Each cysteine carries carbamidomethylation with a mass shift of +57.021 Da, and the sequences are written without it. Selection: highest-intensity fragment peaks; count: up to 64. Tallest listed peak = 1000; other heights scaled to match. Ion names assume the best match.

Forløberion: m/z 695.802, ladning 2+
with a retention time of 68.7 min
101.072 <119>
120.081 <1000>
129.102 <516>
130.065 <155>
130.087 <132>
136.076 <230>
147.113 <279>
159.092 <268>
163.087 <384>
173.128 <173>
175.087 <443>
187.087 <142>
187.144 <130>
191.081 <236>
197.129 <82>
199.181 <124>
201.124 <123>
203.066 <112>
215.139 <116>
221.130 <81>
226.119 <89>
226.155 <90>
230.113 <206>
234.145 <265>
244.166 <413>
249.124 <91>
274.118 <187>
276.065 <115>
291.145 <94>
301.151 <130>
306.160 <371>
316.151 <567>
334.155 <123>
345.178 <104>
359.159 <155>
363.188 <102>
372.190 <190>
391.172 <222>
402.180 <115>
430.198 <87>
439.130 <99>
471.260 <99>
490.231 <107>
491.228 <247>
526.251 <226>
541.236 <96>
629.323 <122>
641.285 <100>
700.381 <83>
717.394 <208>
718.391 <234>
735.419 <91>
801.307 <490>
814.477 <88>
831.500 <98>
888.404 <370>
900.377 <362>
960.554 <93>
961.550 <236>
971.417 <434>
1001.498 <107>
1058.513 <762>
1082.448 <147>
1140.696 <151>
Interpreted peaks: y1 +K = 147.113; y2 +S = 234.145; y3 +E = 363.188; y4 +Y = 526.251; y5 +D = 641.285; y6 +C = 801.307; y7 +V = 900.377; y8 +A = 971.417; b1 +[+43.0058]-F = 191.081; b4 +TQA = 491.228; y1-H2O = 129.102; y1-NH3 = 130.087; y3-H2O = 345.178; y9-NH3 = 1082.448; y9-H2O++ = 541.236; b2-H2O = 274.118; b3-H2O = 402.180; a1 = 163.087; TQA internal = 301.151; CDY internal = 439.130; immonium Q = 101.072; immonium F = 120.081; immonium Y = 136.076
Leading candidate: [+43.0058]-FTQAVCDYESK
Match confidence: high
Could also be: nothing close
Modified residues: carbamylation on the N-terminus
Formula: C59H87N15O22S
Theoretical neutral mass: 1389.5871 Da
Matched intensity: 44%
Bond coverage: 9 of 10
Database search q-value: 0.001
Source protein: Spore coat peptide assembly protein CotF (cotF, Q189E5)
Location: 46-56

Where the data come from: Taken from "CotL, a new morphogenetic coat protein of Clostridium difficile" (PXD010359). Organism of origin: Clostridioides difficile 630. Recorded for this sample: strain: 630; material: spores; extract: total spore proteins, urea 8 M. Digestion of the proteins employed trypsin. Acquisition details: instrument Q Exactive HF, fragmentation HCD.